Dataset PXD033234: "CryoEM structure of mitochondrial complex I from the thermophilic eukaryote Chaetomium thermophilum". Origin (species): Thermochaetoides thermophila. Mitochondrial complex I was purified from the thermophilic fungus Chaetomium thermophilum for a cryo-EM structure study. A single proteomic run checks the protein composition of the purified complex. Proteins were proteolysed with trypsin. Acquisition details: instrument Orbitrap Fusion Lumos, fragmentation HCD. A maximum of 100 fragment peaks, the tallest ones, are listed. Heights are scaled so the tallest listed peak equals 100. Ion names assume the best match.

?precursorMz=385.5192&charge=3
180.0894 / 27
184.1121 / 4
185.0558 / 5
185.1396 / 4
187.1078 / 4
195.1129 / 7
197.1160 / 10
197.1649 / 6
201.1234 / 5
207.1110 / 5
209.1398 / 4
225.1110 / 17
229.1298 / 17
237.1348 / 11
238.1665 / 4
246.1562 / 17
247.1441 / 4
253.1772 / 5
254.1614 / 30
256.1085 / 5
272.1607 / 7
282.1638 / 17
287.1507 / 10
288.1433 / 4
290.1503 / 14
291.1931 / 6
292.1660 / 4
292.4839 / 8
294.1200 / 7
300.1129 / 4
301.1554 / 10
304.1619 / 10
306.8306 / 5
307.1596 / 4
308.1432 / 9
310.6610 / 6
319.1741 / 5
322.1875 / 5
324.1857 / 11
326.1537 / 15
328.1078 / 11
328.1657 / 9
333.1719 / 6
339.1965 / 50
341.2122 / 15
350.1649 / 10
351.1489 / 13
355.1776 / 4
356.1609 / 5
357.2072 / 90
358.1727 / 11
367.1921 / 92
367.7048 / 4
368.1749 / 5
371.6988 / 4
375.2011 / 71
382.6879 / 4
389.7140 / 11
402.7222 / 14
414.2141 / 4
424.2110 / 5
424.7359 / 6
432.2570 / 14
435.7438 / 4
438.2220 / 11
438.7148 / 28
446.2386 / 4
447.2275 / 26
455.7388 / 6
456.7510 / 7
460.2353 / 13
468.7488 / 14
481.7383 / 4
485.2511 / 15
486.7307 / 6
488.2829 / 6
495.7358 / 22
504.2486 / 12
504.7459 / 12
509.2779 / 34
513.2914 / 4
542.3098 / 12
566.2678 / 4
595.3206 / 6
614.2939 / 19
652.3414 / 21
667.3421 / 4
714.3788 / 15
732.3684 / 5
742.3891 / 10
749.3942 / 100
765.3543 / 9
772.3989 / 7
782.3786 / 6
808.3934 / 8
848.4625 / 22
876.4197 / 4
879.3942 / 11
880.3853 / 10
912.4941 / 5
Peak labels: none made
Proposed peptide: no reliable match
Neutral mass: 1153.536 Da